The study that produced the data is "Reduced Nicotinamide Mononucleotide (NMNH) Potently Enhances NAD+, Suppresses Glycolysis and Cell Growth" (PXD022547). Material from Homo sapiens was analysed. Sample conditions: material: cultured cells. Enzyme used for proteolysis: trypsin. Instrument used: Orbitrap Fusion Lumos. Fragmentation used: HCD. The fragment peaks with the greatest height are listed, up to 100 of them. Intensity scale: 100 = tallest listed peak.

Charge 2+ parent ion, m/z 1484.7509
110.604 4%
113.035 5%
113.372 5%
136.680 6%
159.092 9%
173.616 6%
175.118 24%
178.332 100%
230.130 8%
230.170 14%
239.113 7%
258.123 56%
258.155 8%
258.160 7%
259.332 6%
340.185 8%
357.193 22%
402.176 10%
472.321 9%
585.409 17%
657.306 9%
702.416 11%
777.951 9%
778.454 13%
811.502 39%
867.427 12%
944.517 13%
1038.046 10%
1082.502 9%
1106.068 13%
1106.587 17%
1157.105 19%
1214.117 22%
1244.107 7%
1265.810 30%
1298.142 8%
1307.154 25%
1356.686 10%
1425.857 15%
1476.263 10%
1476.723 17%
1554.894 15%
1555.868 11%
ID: AWVWNTHADFADEC(cam)PK(tmt)PELLAIR
Confidence: 99%
Chemical formula: C133[13C]4H203N34[15N]O37S
Precursor error: -1.1 ppm
Share of listed intensity explained: 53%
Taxon: Homo sapiens
Measured neutral mass: 2967.487 Da
Order not fixed by the main ion series: A1-W2, W4-N5, H7-D9, F10-D12, P15-K16, P17-E18, L20-I22
Assigned peaks:
159.092 → W immonium
175.118 → y1
230.130 → a2
230.170 → tag ion
239.113 → internal TH
258.123 → b2
340.185 → internal PEL
357.193 → b3
402.176 → internal WNT
472.321 → y4
585.409 → y5
657.306 → b5
777.951 → y11^2+
778.454 → y11^2+ iso1
811.502 → y7
944.517 → y14^2+
1106.068 → y17^2+
1265.810 → y9
1298.142 → y20-NH3^2+
1425.857 → y10
1476.263 → precursor-NH3^2+
1554.894 → y11